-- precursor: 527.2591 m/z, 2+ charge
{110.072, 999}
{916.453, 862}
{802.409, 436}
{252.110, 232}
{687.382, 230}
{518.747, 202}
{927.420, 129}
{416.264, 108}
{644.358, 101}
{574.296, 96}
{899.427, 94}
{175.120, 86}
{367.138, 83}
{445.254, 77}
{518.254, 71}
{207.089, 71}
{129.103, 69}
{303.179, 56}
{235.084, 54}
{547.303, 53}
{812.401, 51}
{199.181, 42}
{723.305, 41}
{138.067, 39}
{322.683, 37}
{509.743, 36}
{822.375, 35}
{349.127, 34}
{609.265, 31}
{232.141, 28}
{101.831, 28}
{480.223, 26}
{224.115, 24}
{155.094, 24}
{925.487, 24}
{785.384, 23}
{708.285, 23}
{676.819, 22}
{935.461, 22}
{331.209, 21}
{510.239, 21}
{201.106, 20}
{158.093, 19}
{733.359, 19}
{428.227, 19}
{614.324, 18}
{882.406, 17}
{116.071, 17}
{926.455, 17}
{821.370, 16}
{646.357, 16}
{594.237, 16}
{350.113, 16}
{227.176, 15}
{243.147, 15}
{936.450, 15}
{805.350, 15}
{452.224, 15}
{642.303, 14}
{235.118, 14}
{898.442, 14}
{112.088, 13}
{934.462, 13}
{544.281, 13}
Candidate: HNDLENVGR
Certainty: 0.99
Alternative assignments: n/a
Modifications: none; Elemental formula: C42H68N16O16; Calculated mass: 1052.4999 Da; Intensity explained: 76%; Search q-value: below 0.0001; Taxon: Nitratidesulfovibrio vulgaris; Measured neutral mass: 1052.504 Da
Fragment assignments:
{110.072, 999} <immonium H>
{916.453, 862} <y8>
{802.409, 436} <y7>
{252.110, 232} <b2>
{687.382, 230} <y6>
{518.747, 202} <prec-NH3^2>
{927.420, 129} <none>
{416.264, 108} <none>
{644.358, 101} <none>
{574.296, 96} <y5>
{899.427, 94} <y8-NH3>
{175.120, 86} <y1>
{367.138, 83} <b3>
{445.254, 77} <y4>
{518.254, 71} <prec-H2O^2>
{207.089, 71} <none>
{129.103, 69} <none>
{303.179, 56} <none>
{235.084, 54} <b2-NH3>
{547.303, 53} <none>
{812.401, 51} <none>
{199.181, 42} <none>
{723.305, 41} <b6>
{138.067, 39} <none>
{322.683, 37} <none>
{509.743, 36} <none>
{822.375, 35} <b7>
{349.127, 34} <b3-H2O>
{609.265, 31} <b5>
{232.141, 28} <y2>
{101.831, 28} <none>
{480.223, 26} <b4>
{224.115, 24} <a2>
{155.094, 24} <none>
{925.487, 24} <none>
{785.384, 23} <y7-NH3>
{708.285, 23} <none>
{676.819, 22} <none>
{935.461, 22} <none>
{331.209, 21} <y3>
{510.239, 21} <none>
{201.106, 20} <none>
{158.093, 19} <y1-NH3>
{733.359, 19} <none>
{428.227, 19} <y4-NH3>
{614.324, 18} <none>
{882.406, 17} <none>
{116.071, 17} <none>
{926.455, 17} <none>
{821.370, 16} <none>
{646.357, 16} <none>
{594.237, 16} <none>
{350.113, 16} <b3-NH3>
{227.176, 15} <none>
{243.147, 15} <none>
{936.450, 15} <none>
{805.350, 15} <b7-NH3>
{452.224, 15} <a4>
{642.303, 14} <none>
{235.118, 14} <none>
{898.442, 14} <y8-H2O>
{112.088, 13} <immonium R-NH3>
{934.462, 13} <none>
{544.281, 13} <none>

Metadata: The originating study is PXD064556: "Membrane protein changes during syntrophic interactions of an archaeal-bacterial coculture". The study covers Nitratidesulfovibrio vulgaris str. Hildenborough and Methanococcus maripaludis S2. Sample conditions: material: whole cells; medium: CCMA medium, anaerobic, 37 °C; time: stationary phase. enzyme=trypsin. The peptide ions were fragmented by HCD; the mass spectrometer was Orbitrap Exploris 480.